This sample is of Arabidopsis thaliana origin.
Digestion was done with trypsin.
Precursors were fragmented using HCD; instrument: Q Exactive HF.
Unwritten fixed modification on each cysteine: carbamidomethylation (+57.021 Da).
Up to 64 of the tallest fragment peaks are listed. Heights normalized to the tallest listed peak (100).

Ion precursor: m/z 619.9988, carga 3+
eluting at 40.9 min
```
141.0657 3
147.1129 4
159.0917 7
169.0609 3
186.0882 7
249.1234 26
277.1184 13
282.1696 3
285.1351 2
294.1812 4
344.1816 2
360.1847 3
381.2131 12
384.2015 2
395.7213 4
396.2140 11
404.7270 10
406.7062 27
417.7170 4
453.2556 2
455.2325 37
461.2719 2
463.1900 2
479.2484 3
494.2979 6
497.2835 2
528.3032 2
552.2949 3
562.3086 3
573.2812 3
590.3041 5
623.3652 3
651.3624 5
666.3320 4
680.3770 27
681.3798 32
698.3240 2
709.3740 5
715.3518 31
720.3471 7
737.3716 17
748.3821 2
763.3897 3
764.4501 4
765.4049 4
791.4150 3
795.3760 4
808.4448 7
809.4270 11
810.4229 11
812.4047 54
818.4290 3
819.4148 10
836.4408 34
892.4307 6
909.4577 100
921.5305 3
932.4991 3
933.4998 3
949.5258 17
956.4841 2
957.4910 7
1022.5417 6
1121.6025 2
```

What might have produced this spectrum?
1. ANGPLHFVIPPPREWQ, 0.99

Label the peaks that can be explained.
imm. W: 159.0917
b2-NH3: 169.0609
b2: 186.0882
internal HF: 285.1351
b7-H2O++: 360.1847
internal HFV: 384.2015
y6++: 406.7062
y7++: 455.2325
internal LHFV: 497.2835
a6: 562.3086
b6-NH3: 573.2812
b6: 590.3041
internal PPREW: 666.3320
y5-NH3: 698.3240
a7: 709.3740
y5: 715.3518
b7-NH3: 720.3471
b7: 737.3716
internal PPPREW: 763.3897
y6-NH3: 795.3760
y13++: 808.4448
y6: 812.4047
b8-H2O: 818.4290
b8-NH3: 819.4148
b8: 836.4408
y7-NH3: 892.4307
y7: 909.4577
a9: 921.5305
b9-NH3: 932.4991
b9-NH3 isotope: 933.4998
b9: 949.5258
y8: 1022.5417
y9: 1121.6025

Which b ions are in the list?
b2, b6, b7, b8 and b9.